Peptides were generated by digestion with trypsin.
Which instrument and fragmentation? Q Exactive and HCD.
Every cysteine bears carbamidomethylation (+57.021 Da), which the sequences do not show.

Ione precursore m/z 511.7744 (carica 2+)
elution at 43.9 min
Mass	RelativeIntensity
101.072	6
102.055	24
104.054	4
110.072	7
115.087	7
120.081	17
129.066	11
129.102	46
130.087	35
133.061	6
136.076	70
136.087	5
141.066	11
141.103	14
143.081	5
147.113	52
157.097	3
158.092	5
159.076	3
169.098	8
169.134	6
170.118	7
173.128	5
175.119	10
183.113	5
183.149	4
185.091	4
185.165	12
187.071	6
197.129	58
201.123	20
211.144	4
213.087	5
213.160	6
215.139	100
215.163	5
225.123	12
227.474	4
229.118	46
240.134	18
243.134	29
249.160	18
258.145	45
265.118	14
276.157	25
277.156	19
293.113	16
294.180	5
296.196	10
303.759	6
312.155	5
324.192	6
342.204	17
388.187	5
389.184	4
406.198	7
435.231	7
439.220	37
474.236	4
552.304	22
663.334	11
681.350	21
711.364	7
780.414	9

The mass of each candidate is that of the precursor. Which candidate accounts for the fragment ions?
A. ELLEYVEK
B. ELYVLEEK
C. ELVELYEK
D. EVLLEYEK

(C)
Number of matched b and y ions: 4 for A, 5 for B, 8 for C and 6 for D.

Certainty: 99%
Marked peaks:
| m/z | ion |
|---|---|
| 147.113 | y1+ |
| 276.157 | y2+ |
| 439.220 | y3+ |
| 552.304 | y4+ |
| 681.350 | y5+ |
| 780.414 | y6+ |
| 243.134 | b2+ |
| 342.204 | b3+ |
| 129.102 | y1-H2O+ |
| 130.087 | y1-NH3+ |
| 258.145 | y2-H2O+ |
| 663.334 | y5-H2O+ |
| 225.123 | b2-H2O+ |
| 324.192 | b3-H2O+ |
| 102.055 | a1+ |
| 215.139 | a2+ |
| 185.165 | int LV-CO |
| 201.123 | int VE-CO |
| 213.160 | int LV |
| 229.118 | int VE |
| 249.160 | int LY-CO |
| 265.118 | int YE-CO |
| 277.156 | int LY |
| 293.113 | int YE |
| 388.187 | int ELY-H2O |
| 406.198 | int ELY |
| 136.076 | immonium Y |